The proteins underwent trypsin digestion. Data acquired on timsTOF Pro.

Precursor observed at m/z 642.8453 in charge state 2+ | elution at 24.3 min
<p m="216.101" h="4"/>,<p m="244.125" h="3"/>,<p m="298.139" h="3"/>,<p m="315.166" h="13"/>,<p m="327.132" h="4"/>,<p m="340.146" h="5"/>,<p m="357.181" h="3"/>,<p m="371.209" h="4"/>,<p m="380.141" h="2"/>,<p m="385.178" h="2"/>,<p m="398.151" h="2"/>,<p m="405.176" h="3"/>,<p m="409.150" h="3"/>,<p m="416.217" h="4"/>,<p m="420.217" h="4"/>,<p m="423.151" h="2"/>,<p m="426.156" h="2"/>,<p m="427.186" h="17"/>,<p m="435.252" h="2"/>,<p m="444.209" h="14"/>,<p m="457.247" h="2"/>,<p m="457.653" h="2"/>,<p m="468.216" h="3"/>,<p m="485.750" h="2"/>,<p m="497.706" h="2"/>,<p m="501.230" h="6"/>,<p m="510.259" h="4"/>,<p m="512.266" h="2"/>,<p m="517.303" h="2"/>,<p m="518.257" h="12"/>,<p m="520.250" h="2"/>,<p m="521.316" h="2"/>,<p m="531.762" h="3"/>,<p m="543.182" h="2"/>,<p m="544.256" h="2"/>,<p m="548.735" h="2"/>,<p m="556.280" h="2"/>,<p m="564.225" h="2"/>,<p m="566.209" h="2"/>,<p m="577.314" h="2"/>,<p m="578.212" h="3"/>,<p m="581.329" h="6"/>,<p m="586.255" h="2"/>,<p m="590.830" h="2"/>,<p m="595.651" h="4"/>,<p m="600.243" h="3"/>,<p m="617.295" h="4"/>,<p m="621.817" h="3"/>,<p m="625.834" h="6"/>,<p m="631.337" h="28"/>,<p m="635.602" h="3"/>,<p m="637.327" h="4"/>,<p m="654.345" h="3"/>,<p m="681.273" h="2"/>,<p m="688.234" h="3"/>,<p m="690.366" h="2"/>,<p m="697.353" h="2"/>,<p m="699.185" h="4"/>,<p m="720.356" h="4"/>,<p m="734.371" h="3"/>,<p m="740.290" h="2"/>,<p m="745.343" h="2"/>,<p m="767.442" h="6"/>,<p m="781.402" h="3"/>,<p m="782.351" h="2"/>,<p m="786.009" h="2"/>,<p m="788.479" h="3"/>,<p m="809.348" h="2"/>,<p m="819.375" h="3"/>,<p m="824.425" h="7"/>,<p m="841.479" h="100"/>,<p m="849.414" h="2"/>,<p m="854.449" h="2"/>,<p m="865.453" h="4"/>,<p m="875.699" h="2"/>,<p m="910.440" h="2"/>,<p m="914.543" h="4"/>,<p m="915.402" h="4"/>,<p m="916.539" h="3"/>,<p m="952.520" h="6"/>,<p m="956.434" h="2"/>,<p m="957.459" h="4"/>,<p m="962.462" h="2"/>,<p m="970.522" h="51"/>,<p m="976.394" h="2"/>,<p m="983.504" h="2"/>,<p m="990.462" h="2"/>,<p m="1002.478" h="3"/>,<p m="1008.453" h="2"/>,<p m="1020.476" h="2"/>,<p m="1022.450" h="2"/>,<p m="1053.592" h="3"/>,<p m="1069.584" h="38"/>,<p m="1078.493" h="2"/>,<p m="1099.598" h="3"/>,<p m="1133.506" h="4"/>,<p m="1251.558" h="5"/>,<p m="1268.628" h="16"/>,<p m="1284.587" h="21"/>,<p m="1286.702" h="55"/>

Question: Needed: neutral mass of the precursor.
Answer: First m/z − 1.00728, then × 2: 1283.676 Da.

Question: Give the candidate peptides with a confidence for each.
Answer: SQVEPILQENK
Certainty: 0.99
Runners-up: -

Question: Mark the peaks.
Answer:
- b2, 216.10
- b3-17, 298.14
- b3, 315.17
- a4, 416.22
- b4-17, 427.19
- b4, 444.21
- y4-17, 501.23
- y4, 518.26
- int. PILQE, 581.33
- y5, 631.34
- b6, 654.35
- y7, 841.48
- y8, 970.52
- y9, 1069.58